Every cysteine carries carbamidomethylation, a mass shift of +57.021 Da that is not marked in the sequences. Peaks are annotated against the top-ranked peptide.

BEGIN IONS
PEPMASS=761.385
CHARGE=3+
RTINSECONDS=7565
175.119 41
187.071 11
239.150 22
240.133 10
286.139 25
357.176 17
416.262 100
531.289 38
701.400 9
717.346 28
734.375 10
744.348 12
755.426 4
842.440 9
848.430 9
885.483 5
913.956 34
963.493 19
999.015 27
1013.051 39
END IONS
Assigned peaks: 175.119 (y1), 701.400 (y6), 734.375 (y13++), 848.430 (y15++), 913.956 (y16++), 963.493 (y17++), 999.015 (y18++), 187.071 (b2), 286.139 (b3), 357.176 (b4)
Assignment: GEVAVMDIHDETGKVIVEQGR
Certainty: very likely
Matched intensity: 43%
Bonds covered: 8 of 20
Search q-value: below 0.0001
Source protein: DNA-directed RNA polymerase subunit beta (rpoB, Q88QP2)
Taxon: Pseudomonas putida

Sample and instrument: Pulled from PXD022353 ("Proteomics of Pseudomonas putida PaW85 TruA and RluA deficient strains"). The analysed material came from Pseudomonas putida KT2440. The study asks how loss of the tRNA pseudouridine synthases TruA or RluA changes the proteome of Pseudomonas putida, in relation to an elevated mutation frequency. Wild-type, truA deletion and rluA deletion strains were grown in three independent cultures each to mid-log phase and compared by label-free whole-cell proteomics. The sample: strain: PaW85 (KT2440 isogenic); material: whole cells; genotype: wild type; medium: M9 glucose + casamino acids; time: mid-log phase. Digestion: trypsin. Mass spectrometer used: LTQ Orbitrap XL.